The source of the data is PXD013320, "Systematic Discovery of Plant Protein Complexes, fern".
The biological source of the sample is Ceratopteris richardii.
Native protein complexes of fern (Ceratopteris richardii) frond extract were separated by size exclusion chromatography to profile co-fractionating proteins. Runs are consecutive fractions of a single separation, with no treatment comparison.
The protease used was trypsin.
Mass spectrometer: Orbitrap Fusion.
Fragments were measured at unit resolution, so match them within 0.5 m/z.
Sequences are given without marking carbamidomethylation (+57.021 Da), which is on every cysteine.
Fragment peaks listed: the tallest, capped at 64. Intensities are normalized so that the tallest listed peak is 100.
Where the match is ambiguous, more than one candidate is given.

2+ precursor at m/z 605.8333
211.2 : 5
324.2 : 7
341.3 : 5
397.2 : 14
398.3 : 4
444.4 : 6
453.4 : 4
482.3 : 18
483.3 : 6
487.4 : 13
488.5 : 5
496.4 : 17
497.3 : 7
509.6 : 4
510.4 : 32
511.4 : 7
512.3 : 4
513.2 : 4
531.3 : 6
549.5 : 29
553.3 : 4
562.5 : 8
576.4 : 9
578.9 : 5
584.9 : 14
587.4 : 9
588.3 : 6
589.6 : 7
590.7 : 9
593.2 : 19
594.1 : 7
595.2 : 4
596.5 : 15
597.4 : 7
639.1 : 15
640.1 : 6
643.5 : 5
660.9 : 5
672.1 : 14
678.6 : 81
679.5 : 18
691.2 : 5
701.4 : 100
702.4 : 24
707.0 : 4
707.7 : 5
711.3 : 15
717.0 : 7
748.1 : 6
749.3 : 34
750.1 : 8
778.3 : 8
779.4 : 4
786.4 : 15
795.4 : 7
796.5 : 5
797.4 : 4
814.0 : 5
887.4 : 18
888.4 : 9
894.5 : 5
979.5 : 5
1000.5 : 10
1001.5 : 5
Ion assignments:
211.2  b2
324.2  b3
482.3  a4
510.4  b4
511.4  b4 isotope
549.5  y10^2
587.4  y6-NH3
701.4  y7
702.4  y7 isotope
887.4  y8
888.4  y8 isotope
894.5  b8
1000.5  y9
1001.5  y9 isotope
Interpretation: LPLWPSAEAAR
Posterior probability: 0.98
PTMs: none
Calculated monoisotopic mass: 1209.6506 Da
Mass error: +1.2 ppm
Explained intensity: 36%
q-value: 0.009
Observed mass: 1209.652 Da
Residues whose order the peaks leave open: P5-E8, A9-R11